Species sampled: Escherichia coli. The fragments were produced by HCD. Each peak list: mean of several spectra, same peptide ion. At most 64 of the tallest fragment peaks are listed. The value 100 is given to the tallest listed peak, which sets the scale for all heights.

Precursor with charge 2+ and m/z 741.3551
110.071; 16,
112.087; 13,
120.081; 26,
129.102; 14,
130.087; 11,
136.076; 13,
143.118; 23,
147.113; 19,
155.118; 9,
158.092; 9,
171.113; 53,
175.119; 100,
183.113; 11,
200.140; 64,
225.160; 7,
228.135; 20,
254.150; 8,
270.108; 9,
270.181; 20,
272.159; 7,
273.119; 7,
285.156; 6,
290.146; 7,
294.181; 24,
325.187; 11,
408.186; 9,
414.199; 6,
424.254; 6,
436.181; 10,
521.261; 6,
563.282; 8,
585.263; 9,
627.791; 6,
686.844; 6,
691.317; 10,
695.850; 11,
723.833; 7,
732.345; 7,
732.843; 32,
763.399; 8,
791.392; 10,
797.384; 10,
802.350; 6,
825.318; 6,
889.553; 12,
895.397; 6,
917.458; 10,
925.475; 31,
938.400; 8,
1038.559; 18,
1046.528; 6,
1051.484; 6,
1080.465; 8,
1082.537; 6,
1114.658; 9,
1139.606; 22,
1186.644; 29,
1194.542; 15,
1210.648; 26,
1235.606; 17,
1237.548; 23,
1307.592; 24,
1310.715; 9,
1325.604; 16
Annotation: 175.12 [y1+]; 290.15 [y2+]; 691.32 [y6+]; 1046.53 [y9+]; 627.79 [y11++]; 228.14 [b2+]; 285.16 [b3+]; 436.18 [b4+]; 791.39 [b7+]; 1307.59 [b12+]; 158.09 [y1-NH3+]; 273.12 [y2-NH3+]; 802.35 [y7-H2O+]; 1237.55 [y11-NH3+]; 200.14 [a2+]; 408.19 [a4+]; 763.40 [a7+]; 732.35 [precursor-H2O++]; 732.84 [precursor-NH3++]; 112.09 [Imm-R-NH3]
Peptide: NIGEILELAGC(cam)DR and a sodium ion in place of a proton (+21.982 Da), position not fixed by the fragments, 99%
Taxon: Escherichia coli